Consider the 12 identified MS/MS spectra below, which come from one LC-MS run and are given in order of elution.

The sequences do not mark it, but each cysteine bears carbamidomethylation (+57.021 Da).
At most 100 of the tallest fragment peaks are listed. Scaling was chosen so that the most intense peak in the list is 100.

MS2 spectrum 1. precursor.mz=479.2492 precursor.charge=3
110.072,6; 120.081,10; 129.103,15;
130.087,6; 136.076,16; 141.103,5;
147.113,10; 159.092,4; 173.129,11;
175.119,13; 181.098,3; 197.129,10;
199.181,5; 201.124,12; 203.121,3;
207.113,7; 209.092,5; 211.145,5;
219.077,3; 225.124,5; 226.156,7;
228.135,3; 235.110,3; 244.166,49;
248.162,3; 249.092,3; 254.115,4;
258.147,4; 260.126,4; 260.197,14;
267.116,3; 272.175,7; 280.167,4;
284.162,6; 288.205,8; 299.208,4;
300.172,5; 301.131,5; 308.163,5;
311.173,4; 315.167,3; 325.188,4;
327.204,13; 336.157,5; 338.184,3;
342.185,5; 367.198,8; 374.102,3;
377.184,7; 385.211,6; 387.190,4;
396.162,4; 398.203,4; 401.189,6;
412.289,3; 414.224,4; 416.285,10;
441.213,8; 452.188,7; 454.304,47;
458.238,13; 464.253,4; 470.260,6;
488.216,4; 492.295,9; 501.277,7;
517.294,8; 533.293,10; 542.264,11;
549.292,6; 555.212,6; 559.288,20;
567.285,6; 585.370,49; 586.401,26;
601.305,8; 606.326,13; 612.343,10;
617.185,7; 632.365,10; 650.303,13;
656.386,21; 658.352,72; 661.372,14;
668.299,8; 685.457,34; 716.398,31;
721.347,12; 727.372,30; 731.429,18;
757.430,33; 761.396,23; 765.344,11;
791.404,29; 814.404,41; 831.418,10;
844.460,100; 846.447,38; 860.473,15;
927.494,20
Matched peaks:
  147.11 y1 +K
  260.20 y2 +I
  612.34 y5 +HNT
  727.37 y6 +D
  814.40 y7 +S
  927.49 y8 +L
  464.25 y8(2+)
  129.10 y1-H2O
  130.09 y1-NH3
  197.13 b2-H2O
  110.07 imm H
  120.08 imm F
Assignment: LTM(ox)FLSDHNTIK - probable, 90%
Formula: C63H102N16O20S
Theoretical neutral mass: 1434.7177 Da
Precursor mass error: +5.6 ppm
Bonds covered: 6 of 11
Likely also present: ISTAMPIPK (2+), giving b2 201.12, y2 244.17, y4 454.30, b6 601.31, y6 656.39, y7 757.43, y8 844.46

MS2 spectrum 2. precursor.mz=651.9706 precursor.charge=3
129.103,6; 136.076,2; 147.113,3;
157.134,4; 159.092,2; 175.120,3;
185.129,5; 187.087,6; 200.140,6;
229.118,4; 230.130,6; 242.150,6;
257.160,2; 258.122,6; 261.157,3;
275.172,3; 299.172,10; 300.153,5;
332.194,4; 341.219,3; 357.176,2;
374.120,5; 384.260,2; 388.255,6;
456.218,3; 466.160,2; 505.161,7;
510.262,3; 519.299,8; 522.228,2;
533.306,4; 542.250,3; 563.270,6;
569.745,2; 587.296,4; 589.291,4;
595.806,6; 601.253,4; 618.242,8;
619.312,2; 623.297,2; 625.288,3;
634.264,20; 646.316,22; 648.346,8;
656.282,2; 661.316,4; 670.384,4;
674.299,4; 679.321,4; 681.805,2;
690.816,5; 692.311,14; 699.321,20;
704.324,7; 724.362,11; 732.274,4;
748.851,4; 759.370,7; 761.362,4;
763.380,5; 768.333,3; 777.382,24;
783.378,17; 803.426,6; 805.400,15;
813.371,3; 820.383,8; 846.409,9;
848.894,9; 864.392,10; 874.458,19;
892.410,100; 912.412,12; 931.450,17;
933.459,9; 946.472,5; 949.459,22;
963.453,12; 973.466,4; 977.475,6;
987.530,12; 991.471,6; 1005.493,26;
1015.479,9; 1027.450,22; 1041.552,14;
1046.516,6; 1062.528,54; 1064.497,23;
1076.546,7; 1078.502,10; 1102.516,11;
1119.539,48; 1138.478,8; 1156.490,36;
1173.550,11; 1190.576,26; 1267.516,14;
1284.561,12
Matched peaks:
  147.11 y1 +K
  261.16 y3 +GG
  332.19 y4 +A
  589.29 y7 +AGE
  646.32 y8 +G
  783.38 y9 +H
  912.41 y10 +E
  1027.45 y11 +D
  1156.49 y12 +E
  1284.56 y13 +Q
  699.32 y14(2+) +L
  748.85 y15(2+) +V
  813.37 y16(2+) +E
  848.89 y17(2+) +A
  258.12 b2 +AW
  129.10 y1-H2O
  1138.48 y12-H2O
  569.75 y12-H2O(2+)
  1267.52 y13-NH3
  634.26 y13-NH3(2+)
  690.82 y14-NH3(2+)
  674.30 b12-H2O(2+)
  230.13 a2
  341.22 internal VLQ
  374.12 internal EDE
  159.09 imm W
Assignment: AWAEVLQEDEHGAGEAGGK - confident, 99%
Formula: C83H124N24O31
Theoretical neutral mass: 1952.8864 Da
Precursor mass error: +1.8 ppm
Bonds covered: 14 of 18
Likely also present: LANIDEEMLQK (2+), giving b2 185.13, y2 275.17, b3 299.17, y3 388.26, y4 519.30, y6 777.38, y7 892.41, y8 1005.49, y9 1119.54, y10 1190.58

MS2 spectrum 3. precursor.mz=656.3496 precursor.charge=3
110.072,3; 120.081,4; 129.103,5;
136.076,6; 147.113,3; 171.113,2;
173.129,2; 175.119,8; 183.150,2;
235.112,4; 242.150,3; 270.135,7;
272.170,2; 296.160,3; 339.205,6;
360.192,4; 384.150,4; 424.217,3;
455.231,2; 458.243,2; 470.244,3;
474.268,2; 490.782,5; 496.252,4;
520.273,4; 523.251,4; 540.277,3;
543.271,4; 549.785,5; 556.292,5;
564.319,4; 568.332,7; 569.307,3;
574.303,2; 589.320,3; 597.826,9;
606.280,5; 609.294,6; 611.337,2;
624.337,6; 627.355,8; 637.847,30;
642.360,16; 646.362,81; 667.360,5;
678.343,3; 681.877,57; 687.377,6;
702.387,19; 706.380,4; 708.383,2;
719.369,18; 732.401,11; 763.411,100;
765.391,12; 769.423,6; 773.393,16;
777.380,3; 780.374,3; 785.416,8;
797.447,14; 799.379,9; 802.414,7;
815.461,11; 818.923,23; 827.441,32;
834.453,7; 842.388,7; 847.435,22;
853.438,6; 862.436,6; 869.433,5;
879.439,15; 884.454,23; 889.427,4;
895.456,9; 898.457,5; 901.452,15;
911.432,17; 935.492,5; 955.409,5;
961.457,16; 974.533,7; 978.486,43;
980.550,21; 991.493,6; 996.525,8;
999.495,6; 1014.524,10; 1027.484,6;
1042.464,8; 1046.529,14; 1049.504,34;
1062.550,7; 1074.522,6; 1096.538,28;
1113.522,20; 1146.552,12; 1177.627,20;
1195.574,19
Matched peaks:
  175.12 y1 +R
  296.16 y5(2+)
  785.42 y7 +PP
  597.83 y11(2+)
  646.36 y12(2+) +P
  681.88 y13(2+) +A
  763.41 y14(2+) +Y
  827.44 y15(2+) +Q
  773.39 b7
  853.44 b16(2+)
  1177.63 y11-NH3
  589.32 y11-NH3(2+)
  637.85 y12-NH3(2+)
  818.92 y15-NH3(2+)
  424.22 b4-H2O
  136.08 imm Y
Assignment: EALQYAPPGVRPPESLSR - confident, 99%
Formula: C87H139N25O27
Theoretical neutral mass: 1966.0272 Da
Precursor mass error: -0.1 ppm
Bonds covered: 9 of 17

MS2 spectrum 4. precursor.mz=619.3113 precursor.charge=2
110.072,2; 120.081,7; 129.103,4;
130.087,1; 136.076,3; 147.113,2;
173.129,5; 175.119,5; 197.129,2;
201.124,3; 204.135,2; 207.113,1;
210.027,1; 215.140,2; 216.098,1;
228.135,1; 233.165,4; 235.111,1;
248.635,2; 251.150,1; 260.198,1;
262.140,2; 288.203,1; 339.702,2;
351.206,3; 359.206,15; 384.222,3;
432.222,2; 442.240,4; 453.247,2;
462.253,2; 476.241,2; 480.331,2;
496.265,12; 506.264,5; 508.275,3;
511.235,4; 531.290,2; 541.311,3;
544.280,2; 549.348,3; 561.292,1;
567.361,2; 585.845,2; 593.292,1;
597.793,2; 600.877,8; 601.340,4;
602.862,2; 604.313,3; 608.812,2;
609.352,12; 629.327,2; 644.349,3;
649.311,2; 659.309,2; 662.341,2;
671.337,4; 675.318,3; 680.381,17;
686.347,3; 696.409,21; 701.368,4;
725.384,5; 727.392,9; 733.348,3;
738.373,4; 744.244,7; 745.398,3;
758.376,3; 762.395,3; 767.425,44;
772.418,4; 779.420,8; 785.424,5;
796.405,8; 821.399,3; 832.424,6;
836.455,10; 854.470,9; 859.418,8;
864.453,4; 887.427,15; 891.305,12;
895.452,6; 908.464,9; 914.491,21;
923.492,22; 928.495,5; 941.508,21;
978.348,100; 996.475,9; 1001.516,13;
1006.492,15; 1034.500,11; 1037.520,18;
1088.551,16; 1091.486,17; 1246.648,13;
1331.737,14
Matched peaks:
  147.11 y1 +K
  204.14 y2 +G
  351.21 y3 +F
  511.24 y4 +C
  442.24 b4
  541.31 b5 +V
  727.39 b6 +W
  887.43 b7 +C
  1034.50 b8 +F
  129.10 y1-H2O
  130.09 y1-NH3
  1006.49 a8
  120.08 imm F
Assignment: ARVDVWCFGK - probable, 90%
Formula: C56H84N16O14S
Theoretical neutral mass: 1236.6074 Da
Precursor mass error: +0.6 ppm
Bonds covered: 6 of 9

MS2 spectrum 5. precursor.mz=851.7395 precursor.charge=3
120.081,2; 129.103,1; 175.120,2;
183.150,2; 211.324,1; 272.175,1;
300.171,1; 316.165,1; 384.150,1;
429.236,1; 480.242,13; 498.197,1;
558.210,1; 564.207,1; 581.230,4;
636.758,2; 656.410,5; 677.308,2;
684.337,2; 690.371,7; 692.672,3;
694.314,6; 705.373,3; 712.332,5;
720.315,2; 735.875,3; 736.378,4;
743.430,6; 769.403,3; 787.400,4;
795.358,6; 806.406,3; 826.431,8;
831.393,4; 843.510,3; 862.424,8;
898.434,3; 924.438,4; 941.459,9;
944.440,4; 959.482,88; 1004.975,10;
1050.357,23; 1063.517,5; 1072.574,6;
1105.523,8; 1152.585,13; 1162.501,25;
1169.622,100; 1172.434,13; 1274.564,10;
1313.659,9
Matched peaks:
  690.37 y6
  862.42 y8 +GD
  959.48 y9 +P
  480.24 y9(2+)
  1072.57 y10 +L
  1169.62 y11 +P
  581.23 b5
  1172.43 b11
  129.10 y1-H2O
  787.40 y7-H2O
  941.46 y9-H2O
  1152.59 y11-NH3
  316.17 b3-H2O
  384.15 internal PGDN
  498.20 internal PGDNN
  120.08 imm F
Assignment: VSFSCGTDM(ox)GNVLPLPGDNNTITK - probable, 90%
Formula: C107H173N29O39S2
Theoretical neutral mass: 2552.1887 Da
Precursor mass error: +3.1 ppm
Bonds covered: 7 of 23

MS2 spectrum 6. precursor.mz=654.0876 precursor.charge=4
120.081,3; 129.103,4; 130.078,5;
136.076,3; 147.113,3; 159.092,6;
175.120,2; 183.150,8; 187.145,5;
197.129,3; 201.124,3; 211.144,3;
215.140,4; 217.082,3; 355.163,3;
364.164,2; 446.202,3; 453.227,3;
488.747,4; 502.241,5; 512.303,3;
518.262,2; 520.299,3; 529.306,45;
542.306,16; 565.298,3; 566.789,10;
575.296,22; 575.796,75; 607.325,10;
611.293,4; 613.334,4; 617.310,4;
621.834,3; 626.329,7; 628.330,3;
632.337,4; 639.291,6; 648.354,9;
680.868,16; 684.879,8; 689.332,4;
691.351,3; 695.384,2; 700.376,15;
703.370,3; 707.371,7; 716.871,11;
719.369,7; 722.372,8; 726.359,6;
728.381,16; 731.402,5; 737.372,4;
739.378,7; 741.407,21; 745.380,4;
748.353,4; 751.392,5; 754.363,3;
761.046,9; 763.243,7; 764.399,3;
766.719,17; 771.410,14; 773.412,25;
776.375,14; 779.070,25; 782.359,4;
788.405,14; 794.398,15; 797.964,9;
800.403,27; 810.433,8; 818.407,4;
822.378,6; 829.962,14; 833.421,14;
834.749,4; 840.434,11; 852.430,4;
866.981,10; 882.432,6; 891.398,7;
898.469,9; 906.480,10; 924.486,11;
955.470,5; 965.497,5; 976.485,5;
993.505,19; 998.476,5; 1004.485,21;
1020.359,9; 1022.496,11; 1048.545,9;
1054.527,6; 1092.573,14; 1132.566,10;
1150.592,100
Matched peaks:
  147.11 y1 +K
  788.41 y8
  529.31 y10(2+) +LR
  716.87 y13(2+) +LM(ox)D
  773.41 y14(2+) +L
  829.96 y15(2+) +L
  728.38 y20(3+)
  766.72 y21(3+) +D
  575.30 y21(4+)
  800.40 y22(3+) +T
  215.14 b2 +LT
  129.10 y1-H2O
  520.30 y10-H2O(2+)
  684.88 y13-CH4SO(2+)
  797.96 y15-CH4SO(2+)
  197.13 b2-H2O
  187.15 a2
Assignment: LTTDGTDNHLLLM(ox)DLRPDGITGTK - probable, 90%
Formula: C110H185N31O40S
Theoretical neutral mass: 2612.3116 Da
Precursor mass error: +3.7 ppm
Bonds covered: 9 of 23

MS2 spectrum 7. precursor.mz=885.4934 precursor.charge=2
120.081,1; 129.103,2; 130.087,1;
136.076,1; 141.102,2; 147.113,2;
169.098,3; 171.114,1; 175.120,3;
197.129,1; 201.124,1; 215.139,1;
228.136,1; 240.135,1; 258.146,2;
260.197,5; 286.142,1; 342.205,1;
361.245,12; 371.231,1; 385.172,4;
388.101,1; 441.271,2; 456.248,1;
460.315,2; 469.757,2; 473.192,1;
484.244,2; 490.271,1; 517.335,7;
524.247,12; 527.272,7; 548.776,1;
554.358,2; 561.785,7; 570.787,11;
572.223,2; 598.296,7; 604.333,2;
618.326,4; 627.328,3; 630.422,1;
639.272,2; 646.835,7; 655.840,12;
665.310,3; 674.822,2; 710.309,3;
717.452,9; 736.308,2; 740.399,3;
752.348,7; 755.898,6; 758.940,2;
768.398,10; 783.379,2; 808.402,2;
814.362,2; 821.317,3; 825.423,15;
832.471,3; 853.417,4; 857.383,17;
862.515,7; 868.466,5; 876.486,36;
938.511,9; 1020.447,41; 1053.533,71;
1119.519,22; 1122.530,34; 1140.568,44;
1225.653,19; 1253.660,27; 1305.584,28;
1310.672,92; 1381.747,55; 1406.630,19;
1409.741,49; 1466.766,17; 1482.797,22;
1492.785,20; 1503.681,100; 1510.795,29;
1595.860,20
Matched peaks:
  147.11 y1 +K
  260.20 y2 +L
  361.25 y3 +T
  460.32 y4 +V
  517.34 y5 +G
  630.42 y6 +L
  717.45 y7 +S
  598.30 b5
  768.40 b7 +GL
  825.42 b8 +G
  938.51 b9 +L
  469.76 b9(2+)
  1053.53 b10 +D
  527.27 b10(2+)
  1140.57 b11 +S
  570.79 b11(2+)
  1253.66 b12 +L
  627.33 b12(2+)
  1310.67 b13 +G
  655.84 b13(2+)
  1409.74 b14 +V
  1510.80 b15 +T
  755.90 b15(2+)
  129.10 y1-H2O
  130.09 y1-NH3
  1595.86 y16-H2O
  808.40 b8-NH3
  561.79 b11-H2O(2+)
  618.33 b12-H2O(2+)
  646.84 b13-H2O(2+)
  1492.79 b15-H2O
  1225.65 a12
  1381.75 a14
  1482.80 a15
  876.49 precursor-H2O(2+)
  171.11 internal GL
  197.13 internal TL-H2O
  201.12 internal SL
  215.14 internal TL
  228.14 internal GLG
  240.14 internal SLG-H2O
  258.15 internal SLG
  286.14 internal GLD
  371.23 internal LGVT
Assignment: RPNTEGLGLDSLGVTLK - confident, 99%
Formula: C76H132N22O26
Theoretical neutral mass: 1768.9683 Da
Precursor mass error: +2.2 ppm
Bonds covered: 11 of 16
Likely also present: APVPTGEVYFADSFDR (2+), giving b2 169.10, y1 175.12, y4 524.25, y5 639.27, y6 710.31, y7 857.38, y8 1020.45, y9 1119.52, y11 1305.58, y12 1406.63, y13 1503.68

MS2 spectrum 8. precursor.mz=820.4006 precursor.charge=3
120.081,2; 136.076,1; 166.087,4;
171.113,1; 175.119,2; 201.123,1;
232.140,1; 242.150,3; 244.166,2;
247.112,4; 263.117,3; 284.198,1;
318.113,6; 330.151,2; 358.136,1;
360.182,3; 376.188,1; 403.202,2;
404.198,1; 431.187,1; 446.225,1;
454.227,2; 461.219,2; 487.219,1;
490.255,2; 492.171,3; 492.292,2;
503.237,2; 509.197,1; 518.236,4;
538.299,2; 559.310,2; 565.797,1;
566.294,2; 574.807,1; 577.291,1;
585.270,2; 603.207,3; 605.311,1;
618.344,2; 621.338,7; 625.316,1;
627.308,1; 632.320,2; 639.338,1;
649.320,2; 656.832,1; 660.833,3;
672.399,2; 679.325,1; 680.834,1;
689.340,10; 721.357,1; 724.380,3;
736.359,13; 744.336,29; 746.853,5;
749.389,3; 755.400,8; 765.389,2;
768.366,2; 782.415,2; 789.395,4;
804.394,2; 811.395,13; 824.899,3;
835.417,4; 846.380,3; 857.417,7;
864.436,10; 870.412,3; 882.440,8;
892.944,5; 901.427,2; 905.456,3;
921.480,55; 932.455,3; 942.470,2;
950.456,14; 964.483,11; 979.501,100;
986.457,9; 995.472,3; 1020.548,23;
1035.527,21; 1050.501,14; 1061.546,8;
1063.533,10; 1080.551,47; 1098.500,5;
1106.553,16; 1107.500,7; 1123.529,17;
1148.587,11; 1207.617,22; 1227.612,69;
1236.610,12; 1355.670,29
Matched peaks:
  404.20 y3 +PCK
  461.22 y4 +G
  518.24 y5 +G
  744.34 y7 +PE
  857.42 y8 +I
  986.46 y9 +E
  1123.53 y10 +H
  1236.61 y11 +I
  1050.50 y19(2+)
  247.11 b2 +VM(ox)
  721.36 b6
  120.08 imm F
Assignment: VM(ox)IFDVCTGAIIHEIPEGGPCK - probable, 90%
Formula: C107H171N27O33S3
Theoretical neutral mass: 2458.1695 Da
Precursor mass error: +4.3 ppm
Bonds covered: 11 of 21
Likely also present: AVLQFTPASWTYVR (2+), giving b2 171.11, y1 175.12, b3 284.20, y4 538.30, y5 724.38, y8 979.50, y9 1080.55, y10 1227.61, y11 1355.67

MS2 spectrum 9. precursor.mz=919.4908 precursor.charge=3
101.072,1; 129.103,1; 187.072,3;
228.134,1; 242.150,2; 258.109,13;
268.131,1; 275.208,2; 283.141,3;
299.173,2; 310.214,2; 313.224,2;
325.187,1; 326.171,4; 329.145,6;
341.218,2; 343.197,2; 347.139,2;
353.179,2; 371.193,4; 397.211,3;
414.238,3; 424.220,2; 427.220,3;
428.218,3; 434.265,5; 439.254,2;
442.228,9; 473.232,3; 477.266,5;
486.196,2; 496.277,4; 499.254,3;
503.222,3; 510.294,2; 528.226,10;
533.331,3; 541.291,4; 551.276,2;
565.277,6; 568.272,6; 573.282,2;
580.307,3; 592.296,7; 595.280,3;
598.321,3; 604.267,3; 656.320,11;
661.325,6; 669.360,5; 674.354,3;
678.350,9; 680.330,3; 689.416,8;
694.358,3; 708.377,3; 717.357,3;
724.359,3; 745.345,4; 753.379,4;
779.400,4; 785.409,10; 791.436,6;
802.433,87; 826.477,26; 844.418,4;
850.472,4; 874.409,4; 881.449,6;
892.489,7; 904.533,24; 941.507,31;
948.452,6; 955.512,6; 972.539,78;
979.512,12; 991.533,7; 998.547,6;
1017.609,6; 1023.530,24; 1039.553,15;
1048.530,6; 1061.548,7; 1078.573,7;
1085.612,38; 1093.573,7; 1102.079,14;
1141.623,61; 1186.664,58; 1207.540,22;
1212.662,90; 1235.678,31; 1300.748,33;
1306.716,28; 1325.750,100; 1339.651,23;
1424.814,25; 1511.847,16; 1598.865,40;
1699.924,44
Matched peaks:
  434.27 y4
  533.33 y5 +V
  689.42 y7 +GV
  826.48 y8 +H
  941.51 y9 +D
  1141.62 y11 +TV
  1212.66 y12 +A
  1325.75 y13 +I
  1424.81 y14 +V
  1511.85 y15 +S
  1598.87 y16 +S
  1699.92 y17 +T
  850.47 y17(2+)
  1023.53 y20(2+) +AQM(ox)
  187.07 b2 +GE
  258.11 b3 +A
  371.19 b4 +I
  442.23 b5 +A
  129.10 y1-H2O
  598.32 y12-NH3(2+)
  791.44 y16-NH3(2+)
  991.53 y20-CH4SO(2+)
  353.18 b4-H2O
  424.22 b5-H2O
  892.49 b10-H2O
  343.20 a4
  414.24 a5
  228.13 internal GVA
  242.15 internal ALG
  299.17 internal VAQ
  341.22 internal ALGV
  347.14 internal AQM(ox)
  101.07 imm Q
Assignment: GEAIALGVAQM(ox)TSSVIATVDHGVVSTVK - confident, 99%
Formula: C118H202N32O41S
Theoretical neutral mass: 2755.4426 Da
Precursor mass error: +2.9 ppm
Bonds covered: 17 of 27

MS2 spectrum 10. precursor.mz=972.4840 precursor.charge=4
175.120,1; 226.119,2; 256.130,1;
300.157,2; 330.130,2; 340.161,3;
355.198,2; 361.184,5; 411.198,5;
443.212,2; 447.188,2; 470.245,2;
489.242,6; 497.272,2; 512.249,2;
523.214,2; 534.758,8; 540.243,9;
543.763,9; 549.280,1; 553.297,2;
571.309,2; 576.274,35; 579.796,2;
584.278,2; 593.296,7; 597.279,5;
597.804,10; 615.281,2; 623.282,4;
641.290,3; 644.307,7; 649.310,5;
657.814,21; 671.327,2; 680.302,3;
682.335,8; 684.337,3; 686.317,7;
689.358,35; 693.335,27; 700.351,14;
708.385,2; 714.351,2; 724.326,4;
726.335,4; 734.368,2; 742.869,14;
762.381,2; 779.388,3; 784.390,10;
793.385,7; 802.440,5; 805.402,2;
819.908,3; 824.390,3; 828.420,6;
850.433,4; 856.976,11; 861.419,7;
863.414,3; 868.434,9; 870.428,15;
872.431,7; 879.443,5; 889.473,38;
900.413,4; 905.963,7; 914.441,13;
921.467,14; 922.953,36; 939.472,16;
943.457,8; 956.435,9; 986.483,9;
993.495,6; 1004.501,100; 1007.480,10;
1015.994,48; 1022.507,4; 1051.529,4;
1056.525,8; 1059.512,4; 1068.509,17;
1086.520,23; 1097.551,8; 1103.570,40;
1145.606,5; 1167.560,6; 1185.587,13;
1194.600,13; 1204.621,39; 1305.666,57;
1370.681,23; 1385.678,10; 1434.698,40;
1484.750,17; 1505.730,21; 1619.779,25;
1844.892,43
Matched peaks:
  175.12 y1 +R
  361.18 y3 +GE
  489.24 y4 +Q
  576.27 y5 +S
  689.36 y6 +L
  802.44 y7 +L
  889.47 y8 +S
  1004.50 y9 +D
  1103.57 y10 +V
  1204.62 y11 +T
  1305.67 y12 +T
  1434.70 y13 +E
  1505.73 y14 +A
  1619.78 y15 +N
  1844.89 y17 +PQ
  922.95 y17(2+)
  1015.99 y18(2+) +W
  330.13 b3 +EEA
  443.21 b4 +L
  571.31 b5 +K
  700.35 b6 +E
  868.43 b8 +PA
  939.47 b9 +A
  470.25 b9(2+)
  1086.52 b10 +M(ox)
  543.76 b10(2+)
  1185.59 b11 +V
  593.30 b11(2+)
  657.81 b12(2+) +E
  1385.68 b13 +A
  693.34 b13(2+)
  1484.75 b14 +V
  742.87 b14(2+)
  793.39 b15(2+) +T
  879.44 b17(2+) +AT
  986.48 y9-H2O
  914.44 y17-NH3(2+)
  1007.48 y18-NH3(2+)
  1056.53 y19-H2O(2+)
  553.30 b5-H2O
  682.34 b6-H2O
  779.39 b7-H2O
  850.43 b8-H2O
  921.47 b9-H2O
  1068.51 b10-H2O
  534.76 b10-H2O(2+)
  1167.56 b11-H2O
  649.31 b12-NH3(2+)
  684.34 b13-H2O(2+)
  734.37 b14-NH3(2+)
  784.39 b15-H2O(2+)
  819.91 b16-H2O(2+)
  870.43 b17-H2O(2+)
  226.12 internal PQ
  300.16 internal VEA
  340.16 internal PQN
  355.20 internal KEP
  411.20 internal PQNA
  447.19 internal AM(ox)VE
  540.24 internal PQNAE
  615.28 internal PAAM(ox)VE
  641.29 internal PQNAET
Assignment: EEALKEPAAM(ox)VEAVTATVWPQNAETTVDSLLSQGER - confident, 99%
Formula: C166H268N44O61S
Theoretical neutral mass: 3885.8942 Da
Precursor mass error: +3.3 ppm
Bonds covered: 29 of 35

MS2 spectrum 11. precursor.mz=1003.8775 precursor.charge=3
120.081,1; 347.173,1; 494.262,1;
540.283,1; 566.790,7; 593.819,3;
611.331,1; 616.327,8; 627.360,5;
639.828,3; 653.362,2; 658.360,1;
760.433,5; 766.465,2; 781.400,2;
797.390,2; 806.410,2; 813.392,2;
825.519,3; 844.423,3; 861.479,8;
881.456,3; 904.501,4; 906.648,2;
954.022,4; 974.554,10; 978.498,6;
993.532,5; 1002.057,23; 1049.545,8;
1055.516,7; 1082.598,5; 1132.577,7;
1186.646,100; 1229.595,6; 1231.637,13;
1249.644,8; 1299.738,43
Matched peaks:
  760.43 y8
  861.48 y9 +T
  974.55 y10 +L
  1186.65 y12 +PD
  593.82 y12(2+)
  1299.74 y13 +L
  806.41 b8
  978.50 b10 +TA
  1049.55 b11 +A
  1249.64 b13 +TV
  1132.58 b12-H2O
  566.79 b12-H2O(2+)
  1231.64 b13-H2O
  616.33 b13-H2O(2+)
  797.39 b17-H2O(2+)
  120.08 imm F
Assignment: GAIGELHQTAATVFAGSVLPDLTGTLATAAR - probable, 90%
Formula: C132H217N37O43
Theoretical neutral mass: 3008.5931 Da
Precursor mass error: +5.8 ppm
Bonds covered: 9 of 30

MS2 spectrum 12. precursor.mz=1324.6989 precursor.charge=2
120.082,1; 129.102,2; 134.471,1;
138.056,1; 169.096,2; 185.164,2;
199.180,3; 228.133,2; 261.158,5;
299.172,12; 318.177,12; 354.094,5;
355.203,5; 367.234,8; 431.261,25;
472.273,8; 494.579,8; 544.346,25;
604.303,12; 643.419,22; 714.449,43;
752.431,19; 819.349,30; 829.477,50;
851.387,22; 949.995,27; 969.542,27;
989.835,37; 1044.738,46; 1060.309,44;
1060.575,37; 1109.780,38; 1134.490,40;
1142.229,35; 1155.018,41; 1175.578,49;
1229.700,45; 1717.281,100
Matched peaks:
  261.16 y2 +NK
  318.18 y3 +G
  431.26 y4 +L
  544.35 y5 +I
  643.42 y6 +V
  714.45 y7 +A
  829.48 y8 +D
  299.17 b3 +LGQ
  969.54 b10
  129.10 y1-H2O
  752.43 b8-H2O
  120.08 imm F
Assignment: LGQLGSTLQAFSDTSEALDAVILGNK - probable, 90%
Formula: C115H190N30O41
Theoretical neutral mass: 2647.3705 Da
Precursor mass error: +4.8 ppm
Bonds covered: 9 of 25

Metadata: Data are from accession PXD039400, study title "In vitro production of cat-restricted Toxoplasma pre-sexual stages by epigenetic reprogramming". Organisms in this study: Homo sapiens and Toxoplasma gondii RH. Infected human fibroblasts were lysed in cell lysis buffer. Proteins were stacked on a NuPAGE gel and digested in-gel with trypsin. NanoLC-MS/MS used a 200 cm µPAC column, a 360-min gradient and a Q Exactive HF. Experimental condition: strain: RH AP2XII-1 mAID / AP2XI-2 mAID; material: infected human foreskin fibroblast cells; genotype: AP2XII-1 and AP2XI-2 conditional double knockdown (auxin-inducible degron); treatment: indole-3-acetic acid (AP2 depletion); time: 48 h; medium: DMEM with 10% fetal bovine serum. Enzymatic digestion was performed using trypsin. These spectra were measured on Q Exactive HF.